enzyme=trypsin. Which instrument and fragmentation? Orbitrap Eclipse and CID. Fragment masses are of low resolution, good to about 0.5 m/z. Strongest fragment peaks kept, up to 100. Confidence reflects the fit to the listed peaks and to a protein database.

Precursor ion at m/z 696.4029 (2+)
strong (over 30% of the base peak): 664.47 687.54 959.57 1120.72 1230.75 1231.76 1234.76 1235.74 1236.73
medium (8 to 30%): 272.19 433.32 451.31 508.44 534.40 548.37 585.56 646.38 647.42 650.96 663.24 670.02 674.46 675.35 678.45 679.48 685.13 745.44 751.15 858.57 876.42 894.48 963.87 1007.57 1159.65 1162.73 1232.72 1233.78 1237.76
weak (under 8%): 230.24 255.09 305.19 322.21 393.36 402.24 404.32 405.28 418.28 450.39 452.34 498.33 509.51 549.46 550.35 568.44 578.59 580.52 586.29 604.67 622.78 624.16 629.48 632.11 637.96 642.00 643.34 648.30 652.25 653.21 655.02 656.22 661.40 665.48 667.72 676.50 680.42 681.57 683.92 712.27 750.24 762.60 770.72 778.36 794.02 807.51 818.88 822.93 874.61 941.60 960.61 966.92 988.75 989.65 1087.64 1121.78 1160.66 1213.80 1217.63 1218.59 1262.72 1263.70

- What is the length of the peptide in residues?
  Residues: 9.

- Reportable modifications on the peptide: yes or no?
  Yes, the peptide is modified: a TMTpro tag on the N-terminus and carbamidomethylation on C4.

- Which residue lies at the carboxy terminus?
  Arginine, symbol R.

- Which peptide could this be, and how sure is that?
  (+304.21)-QTLC(+57.02)SLLPR [99%]

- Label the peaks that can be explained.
  272.19,y2 +PR
498.33,y4 +LL
585.56,y5 +S
745.44,y6 +C(+57.02)
858.57,y7 +L
959.57,y8 +T
433.32,b1 +(+304.21)-Q
534.40,b2 +T
647.42,b3 +L
807.51,b4 +C(+57.02)
894.48,b5 +S
1007.57,b6 +L
1120.72,b7 +L
1217.63,b8 +P
568.44,y5-NH3
941.60,y8-H2O
629.48,b3-H2O
876.42,b5-H2O
989.65,b6-H2O
405.28,a1
687.54,p-H2O++
648.30,b3 iso1
960.61,y8 iso1
1121.78,b7 iso1

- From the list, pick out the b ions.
  b1, b2, b3, b4, b5, b6, b7 and b8.

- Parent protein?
  Phosphorylase b kinase regulatory subunit beta (PHKB, Q93100), residues 277 to 285.

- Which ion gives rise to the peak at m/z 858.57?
  The peak at m/z 858.57 comes from y7, that is, the last 7 residues (LCSLLPR), charge 1+.